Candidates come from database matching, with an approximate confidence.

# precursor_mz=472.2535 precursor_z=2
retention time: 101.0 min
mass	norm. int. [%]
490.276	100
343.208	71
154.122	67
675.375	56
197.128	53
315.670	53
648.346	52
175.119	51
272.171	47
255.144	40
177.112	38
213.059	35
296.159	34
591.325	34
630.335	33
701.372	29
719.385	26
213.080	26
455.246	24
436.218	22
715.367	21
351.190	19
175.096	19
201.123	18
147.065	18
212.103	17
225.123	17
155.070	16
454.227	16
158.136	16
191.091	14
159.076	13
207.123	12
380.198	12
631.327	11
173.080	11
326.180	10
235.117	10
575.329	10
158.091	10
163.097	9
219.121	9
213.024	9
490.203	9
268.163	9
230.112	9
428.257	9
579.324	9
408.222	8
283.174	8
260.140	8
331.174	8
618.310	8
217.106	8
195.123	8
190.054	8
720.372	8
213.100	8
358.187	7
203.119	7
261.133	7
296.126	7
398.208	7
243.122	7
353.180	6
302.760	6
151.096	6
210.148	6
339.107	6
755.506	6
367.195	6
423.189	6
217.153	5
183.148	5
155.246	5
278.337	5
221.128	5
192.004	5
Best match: [Gln->pyro-Glu]-QIAGTFAPR 99%
PTMs: cyclisation to pyroglutamate on the N-terminus; Precursor error: +0.1 ppm; Share of listed intensity explained: 55%; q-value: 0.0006; From protein: Uncharacterized protein (CHLRE_03g145207v5, A0A2K3DV90); Neutral mass: 942.492 Da; Residues whose order the peaks leave open: Q1-I2
Assigned peaks: 158.091 is y1-NH3; 159.076 is int GT; 175.119 is y1; 197.128 is a2; 212.103 is int AGT-H2O; 225.123 is b2; 230.112 is int AGT; 255.144 is y2-NH3; 268.163 is a3; 272.171 is y2; 296.159 is b3; 315.670 is y6-H2O^2+; 326.180 is y3-NH3; 343.208 is y3; 351.190 is y7-H2O^2+; 353.180 is b4; 408.222 is y8-NH3^2+; 436.218 is b5-H2O; 454.227 is b5; 490.276 is y4; 591.325 is y5; 630.335 is y6-H2O; 631.327 is y6-NH3; 648.346 is y6; 701.372 is y7-H2O; 719.385 is y7

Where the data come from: Organism of origin: Chlamydomonas reinhardtii. Conditions of this sample: material: cells; extract: N-terminal peptides enriched by strong cation exchange; mix: wild type (light label) and metacaspase mutant (heavy label). The protease used was trypsin. MS2 spectra: HCD, acquired on Q Exactive HF.